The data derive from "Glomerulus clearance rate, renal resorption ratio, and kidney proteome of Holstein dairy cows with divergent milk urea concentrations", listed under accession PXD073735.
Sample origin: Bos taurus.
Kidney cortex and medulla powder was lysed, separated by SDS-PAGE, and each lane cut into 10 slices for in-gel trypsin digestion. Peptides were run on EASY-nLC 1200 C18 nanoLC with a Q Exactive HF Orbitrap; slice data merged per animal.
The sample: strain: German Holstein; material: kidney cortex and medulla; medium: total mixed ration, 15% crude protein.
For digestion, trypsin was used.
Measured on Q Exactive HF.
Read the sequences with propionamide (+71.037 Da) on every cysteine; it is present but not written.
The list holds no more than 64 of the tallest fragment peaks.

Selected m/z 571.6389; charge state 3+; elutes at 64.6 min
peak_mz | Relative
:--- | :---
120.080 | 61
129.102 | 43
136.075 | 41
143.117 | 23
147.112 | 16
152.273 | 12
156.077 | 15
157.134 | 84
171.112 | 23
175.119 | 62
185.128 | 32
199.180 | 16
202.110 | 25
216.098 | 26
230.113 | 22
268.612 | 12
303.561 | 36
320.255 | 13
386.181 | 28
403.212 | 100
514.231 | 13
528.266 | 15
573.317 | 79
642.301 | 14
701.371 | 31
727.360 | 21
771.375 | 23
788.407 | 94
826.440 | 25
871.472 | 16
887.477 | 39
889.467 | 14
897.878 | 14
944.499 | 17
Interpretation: AIGLEDQVVSQGIPMR - 99%
Elemental formula: C73H125N21O24S
Monoisotopic mass: 1711.8927 Da
Error: +1.3 ppm
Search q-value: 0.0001
Taxon: Bos taurus
Precursor neutral mass: 1711.895 Da
Identified fragments: internal-IG-CO 143.12, a2 157.13, internal-IG 171.11, y1 175.12, b2 185.13, y3++ 202.11, internal-SQ 216.10, y3-NH3 386.18, y3 403.21, y5 573.32, y6 701.37, b7 727.36, y7-NH3 771.38, y7 788.41, y8 887.48